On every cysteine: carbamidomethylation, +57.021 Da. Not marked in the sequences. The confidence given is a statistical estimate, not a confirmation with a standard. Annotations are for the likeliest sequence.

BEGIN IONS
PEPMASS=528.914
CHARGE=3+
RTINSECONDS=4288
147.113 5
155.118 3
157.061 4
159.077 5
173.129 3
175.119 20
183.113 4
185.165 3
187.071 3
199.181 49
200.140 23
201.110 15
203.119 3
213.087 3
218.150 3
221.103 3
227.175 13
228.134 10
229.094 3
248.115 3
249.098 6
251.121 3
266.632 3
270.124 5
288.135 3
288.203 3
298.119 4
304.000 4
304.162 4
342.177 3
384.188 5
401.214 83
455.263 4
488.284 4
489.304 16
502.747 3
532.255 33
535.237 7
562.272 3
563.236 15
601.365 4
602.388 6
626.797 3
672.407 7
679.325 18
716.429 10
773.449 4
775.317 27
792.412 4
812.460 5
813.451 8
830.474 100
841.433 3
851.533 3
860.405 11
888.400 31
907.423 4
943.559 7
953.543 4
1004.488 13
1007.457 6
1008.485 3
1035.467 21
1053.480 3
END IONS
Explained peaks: [(175.119, "y1 +R"), (304.162, "y2 +E"), (401.214, "y3 +P"), (201.110, "y3++"), (532.255, "y4 +M"), (266.632, "y4++"), (679.325, "y5 +F"), (792.412, "y6 +L"), (1004.488, "y8 +PD"), (502.747, "y8++"), (1053.480, "b8"), (384.188, "y3-NH3"), (562.272, "y9-H2O++"), (626.797, "y10-NH3++"), (298.119, "b2-H2O"), (563.236, "b4-H2O"), (775.317, "b6-H2O"), (888.400, "b7-H2O"), (1035.467, "b8-H2O"), (288.135, "a2"), (213.087, "int(PD)")]
Top candidate: EWQHPDLFMPER
Certainty: confident
Other possibilities: none close
Modified residues: none | Elemental formula: C72H101N19O20S | Share of listed intensity explained: 45% | Bond coverage: 7 of 11 | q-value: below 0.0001
Probable co-eluting peptide: NLGTALAELR, 2+, precursor 529.30. Ions: b2 228.134, y2 288.203, y4 488.284, y5 601.365, y6 672.407, y7 773.449, y8 830.474, y9 943.559

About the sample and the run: Sample origin: Bos taurus. Sample conditions: material: testes parenchyma. The peptides come from proteins digested with trypsin. Spectra from Q Exactive, fragmentation method HCD.